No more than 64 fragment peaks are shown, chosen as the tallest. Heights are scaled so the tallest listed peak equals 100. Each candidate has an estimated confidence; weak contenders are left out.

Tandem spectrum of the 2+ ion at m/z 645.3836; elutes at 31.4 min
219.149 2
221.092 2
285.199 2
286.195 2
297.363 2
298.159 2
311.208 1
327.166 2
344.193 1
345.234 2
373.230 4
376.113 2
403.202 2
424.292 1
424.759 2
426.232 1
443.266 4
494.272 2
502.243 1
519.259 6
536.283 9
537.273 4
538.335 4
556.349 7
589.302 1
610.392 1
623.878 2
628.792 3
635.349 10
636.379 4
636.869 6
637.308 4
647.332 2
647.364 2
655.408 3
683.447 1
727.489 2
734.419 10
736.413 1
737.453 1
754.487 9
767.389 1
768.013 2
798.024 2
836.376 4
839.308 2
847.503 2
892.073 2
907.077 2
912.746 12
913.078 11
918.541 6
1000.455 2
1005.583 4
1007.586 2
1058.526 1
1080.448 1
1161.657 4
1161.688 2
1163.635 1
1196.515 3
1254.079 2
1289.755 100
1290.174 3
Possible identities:
1) KGVSALVVPYTR, almost certain
Modified residues: none; Theoretical neutral mass: 1288.7503 Da; Precursor mass error: +1.8 ppm; Share of listed intensity explained: 63%; Cleavages seen: 7 of 11; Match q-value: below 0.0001; Protein's organism: Caulobacter vibrioides
Fragment matches: 426.232 b5-NH3+; 443.266 b5+; 519.259 y4-NH3+; 536.283 y4+; 538.335 b6-H2O+; 556.349 b6+; 635.349 y5+; 636.379 p-H2O++; 636.869 p-NH3++; 655.408 b7+; 734.419 y6+; 737.453 b8-NH3+; 754.487 b8+; 847.503 y7+; 918.541 y8+; 1005.583 y9+; 1161.657 y11+; 1289.755 p+

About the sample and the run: The analysed material came from Caulobacter vibrioides NA1000. The sample: strain: NA1000; material: whole cells. Proteins were digested with trypsin. Analysis was carried out on timsTOF Pro.